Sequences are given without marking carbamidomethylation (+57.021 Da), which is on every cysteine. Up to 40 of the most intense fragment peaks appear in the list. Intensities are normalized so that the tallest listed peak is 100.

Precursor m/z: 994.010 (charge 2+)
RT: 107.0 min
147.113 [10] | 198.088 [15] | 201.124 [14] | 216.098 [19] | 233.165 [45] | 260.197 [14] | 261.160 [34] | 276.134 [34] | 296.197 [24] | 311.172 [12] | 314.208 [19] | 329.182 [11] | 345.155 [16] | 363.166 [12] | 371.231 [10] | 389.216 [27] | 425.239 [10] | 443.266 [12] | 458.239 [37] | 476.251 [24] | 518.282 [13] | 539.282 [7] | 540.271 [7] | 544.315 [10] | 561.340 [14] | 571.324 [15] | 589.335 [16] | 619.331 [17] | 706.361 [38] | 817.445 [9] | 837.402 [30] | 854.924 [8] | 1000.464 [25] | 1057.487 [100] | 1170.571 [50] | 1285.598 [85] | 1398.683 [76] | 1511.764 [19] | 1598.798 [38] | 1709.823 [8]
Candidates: {"IFQSLLDLGYMSTEELK": 0.99}
Elemental formula: C90H143N19O29S | Calculated monoisotopic mass: 1986.0020 Da | Cleavages seen: 14 of 16 | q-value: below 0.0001 | Protein match: Adenylyl-sulfate kinase (MXAN_4064, Q1D531) | Neutral mass: 1986.005 Da
Peaks accounted for: 1057.487 is y9; 1285.598 is y11; 1398.683 is y12; 1170.571 is y10; 233.165 is a2; 706.361 is y6; 458.239 is b4-H2O; 261.160 is b2; 276.134 is internal FQ; 837.402 is y7; 389.216 is b3; 1000.464 is y8; 296.197 is internal SLL-H2O; 476.251 is b4; 216.098 is internal QS; 1511.764 is y13; 314.208 is internal SLL; 619.331 is y5; 589.335 is b5; 345.155 is internal FQS-H2O; 198.088 is internal QS-H2O; 571.324 is b5-H2O; 561.340 is a5; 201.124 is internal SL; 260.197 is y2; 518.282 is y4; 311.172 is internal QSL-H2O; 363.166 is internal FQS; 329.182 is internal QSL; 147.113 is y1; 371.231 is y3-H2O; 817.445 is b7; 1709.823 is b15-H2O; 854.924 is y15-H2O++

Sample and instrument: Organism(s): Myxococcus xanthus DK 1622. Sample details: strain: DK1622 derivative. Proteins were cut into peptides with trypsin. MS used: Q Exactive.